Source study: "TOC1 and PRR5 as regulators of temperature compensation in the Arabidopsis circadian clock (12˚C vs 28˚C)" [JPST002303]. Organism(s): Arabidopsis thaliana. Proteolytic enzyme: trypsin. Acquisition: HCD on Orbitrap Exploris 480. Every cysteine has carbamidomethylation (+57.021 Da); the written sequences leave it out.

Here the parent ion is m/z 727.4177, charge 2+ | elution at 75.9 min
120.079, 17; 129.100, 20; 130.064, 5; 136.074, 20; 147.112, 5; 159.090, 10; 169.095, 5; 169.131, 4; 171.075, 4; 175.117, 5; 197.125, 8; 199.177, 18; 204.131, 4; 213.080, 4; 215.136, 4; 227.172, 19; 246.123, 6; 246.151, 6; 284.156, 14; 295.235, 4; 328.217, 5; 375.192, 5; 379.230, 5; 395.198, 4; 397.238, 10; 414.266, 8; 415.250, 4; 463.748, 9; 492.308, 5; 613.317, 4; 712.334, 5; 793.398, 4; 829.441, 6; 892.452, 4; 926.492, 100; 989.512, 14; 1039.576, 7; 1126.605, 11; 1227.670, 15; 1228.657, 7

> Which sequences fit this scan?
LLTSLPNLNLEAR
P(correct): 90%

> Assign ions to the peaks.
175.12: y1, 197.13: internal-LT-H2O, 199.18: a2, 215.14: internal-LT, 227.17: b2, 246.15: y2, 328.22: b3, 375.19: y3, 397.24: b4-H2O, 415.25: b4, 463.75: y8^2+, 829.44: y7, 926.49: y8, 1039.58: y9, 1126.61: y10

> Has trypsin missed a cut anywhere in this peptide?
Count: 0.

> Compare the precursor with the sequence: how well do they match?
Compared with the calculated m/z (727.4223), the error amounts to -6.3 ppm.